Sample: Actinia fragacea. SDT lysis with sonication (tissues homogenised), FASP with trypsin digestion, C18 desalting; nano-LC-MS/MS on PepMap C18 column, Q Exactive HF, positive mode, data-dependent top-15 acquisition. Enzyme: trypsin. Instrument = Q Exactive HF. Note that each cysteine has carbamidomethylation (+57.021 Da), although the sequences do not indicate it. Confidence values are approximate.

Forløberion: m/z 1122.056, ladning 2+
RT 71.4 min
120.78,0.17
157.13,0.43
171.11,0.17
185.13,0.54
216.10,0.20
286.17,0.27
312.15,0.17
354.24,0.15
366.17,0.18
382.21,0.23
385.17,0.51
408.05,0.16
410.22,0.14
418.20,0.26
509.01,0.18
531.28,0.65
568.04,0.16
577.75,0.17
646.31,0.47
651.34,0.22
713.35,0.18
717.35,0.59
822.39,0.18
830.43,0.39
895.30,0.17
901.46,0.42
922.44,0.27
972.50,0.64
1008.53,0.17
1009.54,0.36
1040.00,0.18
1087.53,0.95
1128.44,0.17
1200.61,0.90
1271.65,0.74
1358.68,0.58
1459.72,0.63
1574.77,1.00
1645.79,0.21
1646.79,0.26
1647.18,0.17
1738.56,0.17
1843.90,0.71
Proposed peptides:
1. AITNPTADTSAIDAAIADLNER | 99%
PTMs: none; Calculated mass: 2242.1077 Da; Matched intensity: 78%; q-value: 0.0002; From protein: Nesprin-1-like (LOC116308019, A0A6P8J3K3); Position in protein: 10932-10953; Cleavage: one end was not made by the enzyme
Ions assigned: {"y(3) +NER": 418.20, "y(4) +L": 531.28, "y(5) +D": 646.31, "y(6) +A": 717.35, "y(7) +I": 830.43, "y(8) +A": 901.46, "y(9) +A": 972.50, "y(10) +D": 1087.53, "y(11) +I": 1200.61, "y(12) +A": 1271.65, "y(13) +S": 1358.68, "y(14) +T": 1459.72, "y(15) +D": 1574.77, "y(16) +A": 1645.79, "y(18) +PT": 1843.90, "y(18)(2+)": 922.44, "b(2) +AI": 185.13, "b(3) +T": 286.17, "b(4)-H2O": 382.21, "b(7)-H2O": 651.34, "a(2)": 157.13, "int(TN)": 216.10, "int(PTAD)": 385.17, "y(16) iso1": 1646.79}